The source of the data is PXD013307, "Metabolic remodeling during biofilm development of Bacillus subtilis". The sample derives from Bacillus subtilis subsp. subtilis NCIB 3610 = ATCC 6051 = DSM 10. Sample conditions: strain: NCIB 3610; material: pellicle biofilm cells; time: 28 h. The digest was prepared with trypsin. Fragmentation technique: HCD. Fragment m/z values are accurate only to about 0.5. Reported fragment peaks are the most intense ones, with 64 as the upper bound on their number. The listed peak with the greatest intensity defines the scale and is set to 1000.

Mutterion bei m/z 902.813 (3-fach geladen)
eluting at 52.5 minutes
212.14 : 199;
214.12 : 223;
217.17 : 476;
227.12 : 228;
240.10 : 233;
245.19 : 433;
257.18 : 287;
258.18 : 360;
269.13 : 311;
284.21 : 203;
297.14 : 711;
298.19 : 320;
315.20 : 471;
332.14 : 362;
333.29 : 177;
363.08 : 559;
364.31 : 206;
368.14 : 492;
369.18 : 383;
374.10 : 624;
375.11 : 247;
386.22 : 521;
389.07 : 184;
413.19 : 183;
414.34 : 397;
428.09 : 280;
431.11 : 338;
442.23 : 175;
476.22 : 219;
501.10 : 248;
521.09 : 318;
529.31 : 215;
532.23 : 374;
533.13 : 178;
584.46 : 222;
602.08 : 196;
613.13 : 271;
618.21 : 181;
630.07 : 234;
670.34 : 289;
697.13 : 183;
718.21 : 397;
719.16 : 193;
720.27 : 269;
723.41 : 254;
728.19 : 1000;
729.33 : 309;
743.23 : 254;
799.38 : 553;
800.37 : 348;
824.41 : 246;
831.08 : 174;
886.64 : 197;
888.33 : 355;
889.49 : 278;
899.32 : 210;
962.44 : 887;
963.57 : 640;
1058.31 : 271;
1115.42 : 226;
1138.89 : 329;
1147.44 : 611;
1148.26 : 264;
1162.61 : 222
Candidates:
1. TAVGTAELGVSQETISSLYAPVTVGQK (0.99)
Modified residues: none | Formula: C118H196N30O42 | Theoretical neutral mass: 2705.4123 Da | Share of listed intensity explained: 26% | Bonds covered: 9 of 26 | Organism: Bacillus subtilis | Measured neutral mass: 2705.417 Da | Order not shown by the fragments: T1-A6, E7-L8, G9-V10, S11-S16, S17-L18, A20-V22, G25-K27
Annotated peaks:
- y(2)-H2O, 257.18
- y(3), 332.14
- y(4)-H2O, 413.19
- y(4), 431.11
- b(6), 501.10
- y(5), 532.23
- y(5) 13C, 533.13
- b(15)-H2O++, 720.27
- y(14)-H2O++, 723.41
- b(8), 743.23
- y(8), 799.38
- b(10), 899.32
- y(9), 962.44
- y(9) 13C, 963.57
- y(22)++ or b(23)++, 1138.89
- y(11), 1162.61